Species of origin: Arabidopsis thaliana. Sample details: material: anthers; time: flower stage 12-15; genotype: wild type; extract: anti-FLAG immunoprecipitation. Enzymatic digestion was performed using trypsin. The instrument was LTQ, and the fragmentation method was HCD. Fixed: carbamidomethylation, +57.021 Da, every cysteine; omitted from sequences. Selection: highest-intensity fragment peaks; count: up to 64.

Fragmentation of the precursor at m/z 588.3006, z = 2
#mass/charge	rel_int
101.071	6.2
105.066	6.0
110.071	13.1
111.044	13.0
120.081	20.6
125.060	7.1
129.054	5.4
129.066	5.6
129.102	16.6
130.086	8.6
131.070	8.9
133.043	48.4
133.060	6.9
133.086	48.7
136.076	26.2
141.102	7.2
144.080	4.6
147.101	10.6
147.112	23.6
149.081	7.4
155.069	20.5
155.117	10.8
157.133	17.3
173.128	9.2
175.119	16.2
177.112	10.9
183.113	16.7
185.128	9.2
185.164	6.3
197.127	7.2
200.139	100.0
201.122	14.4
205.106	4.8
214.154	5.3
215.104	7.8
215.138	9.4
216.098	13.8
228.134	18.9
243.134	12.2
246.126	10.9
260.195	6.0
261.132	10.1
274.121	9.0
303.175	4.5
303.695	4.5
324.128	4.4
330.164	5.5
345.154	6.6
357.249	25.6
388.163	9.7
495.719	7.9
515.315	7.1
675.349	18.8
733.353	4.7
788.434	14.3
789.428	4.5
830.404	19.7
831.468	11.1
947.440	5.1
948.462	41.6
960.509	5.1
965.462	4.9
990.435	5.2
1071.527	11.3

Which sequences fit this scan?
NICLCGTPLK - 99%

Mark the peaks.
200.139  a2
133.043  immonium C(cam)
948.462  y8
357.249  y3
147.112  y1
228.134  b2
675.349  y6
129.102  y1-H2O
788.434  y7
388.163  b3
130.086  y1-NH3
515.315  y5
260.195  y2

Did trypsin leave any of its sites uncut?
The peptide contains none.

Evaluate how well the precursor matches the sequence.
Error in ppm: +2.4 (calculated m/z 588.2992).

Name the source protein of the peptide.
Leucine-rich repeat protein FLOR 1 (FLR1, Q9LH52), residues 314 to 323 (other genes whose proteins hold it: 3).

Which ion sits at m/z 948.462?
m/z 948.462, ion y8, the last 8 residues (CLCGTPLK), charge 1+.